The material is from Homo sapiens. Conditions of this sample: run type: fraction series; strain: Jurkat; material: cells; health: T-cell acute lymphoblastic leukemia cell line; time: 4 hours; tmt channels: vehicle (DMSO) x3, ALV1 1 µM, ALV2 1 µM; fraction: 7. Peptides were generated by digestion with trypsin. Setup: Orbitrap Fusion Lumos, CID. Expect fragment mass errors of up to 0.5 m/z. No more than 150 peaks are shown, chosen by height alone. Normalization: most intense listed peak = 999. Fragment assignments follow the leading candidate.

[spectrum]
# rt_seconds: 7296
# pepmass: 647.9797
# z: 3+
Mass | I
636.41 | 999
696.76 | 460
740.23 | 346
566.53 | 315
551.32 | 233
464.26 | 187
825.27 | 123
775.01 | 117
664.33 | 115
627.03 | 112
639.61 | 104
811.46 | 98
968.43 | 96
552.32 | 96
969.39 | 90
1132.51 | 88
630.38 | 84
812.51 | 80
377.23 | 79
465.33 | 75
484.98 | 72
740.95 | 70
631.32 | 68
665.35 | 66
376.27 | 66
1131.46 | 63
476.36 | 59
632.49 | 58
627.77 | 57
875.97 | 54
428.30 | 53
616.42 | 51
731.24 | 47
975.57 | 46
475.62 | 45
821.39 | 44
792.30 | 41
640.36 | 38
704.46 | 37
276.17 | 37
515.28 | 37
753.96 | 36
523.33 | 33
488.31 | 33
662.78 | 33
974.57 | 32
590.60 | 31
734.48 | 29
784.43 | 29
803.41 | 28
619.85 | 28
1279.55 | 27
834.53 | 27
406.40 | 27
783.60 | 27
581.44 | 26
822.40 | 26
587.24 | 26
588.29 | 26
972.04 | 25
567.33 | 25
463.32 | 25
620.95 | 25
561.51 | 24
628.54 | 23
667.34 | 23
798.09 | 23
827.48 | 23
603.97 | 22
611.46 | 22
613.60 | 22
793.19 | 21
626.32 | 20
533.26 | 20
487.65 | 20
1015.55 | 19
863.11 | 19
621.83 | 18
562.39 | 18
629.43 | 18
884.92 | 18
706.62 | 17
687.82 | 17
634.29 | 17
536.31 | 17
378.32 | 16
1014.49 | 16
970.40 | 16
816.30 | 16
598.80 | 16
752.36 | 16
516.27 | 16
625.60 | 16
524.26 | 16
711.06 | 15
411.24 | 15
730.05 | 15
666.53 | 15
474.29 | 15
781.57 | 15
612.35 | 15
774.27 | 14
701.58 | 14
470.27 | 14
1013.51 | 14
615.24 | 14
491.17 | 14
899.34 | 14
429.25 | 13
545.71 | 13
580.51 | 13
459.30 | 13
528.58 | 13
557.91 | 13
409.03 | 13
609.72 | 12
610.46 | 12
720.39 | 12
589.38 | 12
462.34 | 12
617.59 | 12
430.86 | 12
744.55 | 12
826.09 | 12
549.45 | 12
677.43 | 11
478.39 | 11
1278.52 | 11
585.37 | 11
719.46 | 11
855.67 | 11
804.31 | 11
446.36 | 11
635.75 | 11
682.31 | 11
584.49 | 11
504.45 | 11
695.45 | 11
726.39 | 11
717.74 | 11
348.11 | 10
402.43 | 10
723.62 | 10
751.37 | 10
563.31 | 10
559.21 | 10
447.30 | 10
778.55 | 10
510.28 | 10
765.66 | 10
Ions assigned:
276.17	y2
377.23	y3
464.26	y4
551.32	y5
664.33	y6
811.46	y7
406.40	y7++
974.57	y8
821.39	b5
968.43	b6
1131.46	b7
566.53	b7++
639.61	b8++
696.76	b9++
740.23	b10++
533.26	y5-H2O
803.41	b5-H2O
476.36	a2
378.32	y3 13C
465.33	y4 13C
552.32	y5 13C
665.35	y6 13C
804.31	b5-H2O 13C
822.40	b5 13C
Best candidate: [TMT6plex]-C[Carbamidomethyl]NTDTFYFISSTTR
Confidence: 0.99
Molecular formula: C82[13C]4H129N20[15N]O28S
Calculated monoisotopic mass: 1940.9141 Da
Mass error: +1.6 ppm
Intensity explained: 38%
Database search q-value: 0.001
From protein: ATPase family gene 2 protein homolog A (AFG2A, Q8NB90)
Position in protein: 318-331